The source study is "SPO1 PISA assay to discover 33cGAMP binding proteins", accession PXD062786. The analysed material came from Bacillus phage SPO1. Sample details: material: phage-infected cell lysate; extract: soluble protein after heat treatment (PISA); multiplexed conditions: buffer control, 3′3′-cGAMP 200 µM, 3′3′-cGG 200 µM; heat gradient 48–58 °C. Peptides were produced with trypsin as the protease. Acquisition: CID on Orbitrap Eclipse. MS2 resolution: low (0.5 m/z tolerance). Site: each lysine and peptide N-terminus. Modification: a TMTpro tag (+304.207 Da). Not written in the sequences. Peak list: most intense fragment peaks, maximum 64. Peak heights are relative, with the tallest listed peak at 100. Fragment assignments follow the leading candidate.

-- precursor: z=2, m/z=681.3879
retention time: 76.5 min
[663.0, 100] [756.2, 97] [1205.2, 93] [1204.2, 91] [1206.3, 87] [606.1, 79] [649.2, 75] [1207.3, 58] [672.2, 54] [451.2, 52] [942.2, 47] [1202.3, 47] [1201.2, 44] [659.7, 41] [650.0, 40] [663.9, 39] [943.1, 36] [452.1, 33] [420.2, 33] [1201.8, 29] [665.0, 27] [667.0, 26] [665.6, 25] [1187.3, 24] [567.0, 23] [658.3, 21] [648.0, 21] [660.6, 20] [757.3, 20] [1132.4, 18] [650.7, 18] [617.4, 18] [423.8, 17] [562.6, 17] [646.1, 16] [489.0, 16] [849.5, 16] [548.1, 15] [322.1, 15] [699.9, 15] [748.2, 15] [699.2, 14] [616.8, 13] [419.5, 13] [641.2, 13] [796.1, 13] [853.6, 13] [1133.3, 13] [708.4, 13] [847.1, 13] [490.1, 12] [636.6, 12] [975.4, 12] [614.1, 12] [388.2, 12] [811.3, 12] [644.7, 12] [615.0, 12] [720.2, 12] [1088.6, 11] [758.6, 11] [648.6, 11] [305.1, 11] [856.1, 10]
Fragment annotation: 614.1 [y5+] | 756.2 [y7+] | 942.2 [y9+] | 420.2 [b1+] | 606.1 [b3+] | 748.2 [b5+] | 847.1 [b6+] | 975.4 [b7+] | 1187.3 [b9+] | 649.2 [a4+] | 672.2 [precursor-H2O++] | 757.3 [y7+ 13C] | 943.1 [y9+ 13C]
Proposed sequence: DADAAVQIVR [firm]
Modified residues: only the fixed ones; Theoretical neutral mass: 1360.7635 Da; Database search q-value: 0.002; Measured neutral mass: 1360.761 Da; Order not shown by the fragments: A2-D3, I8-V9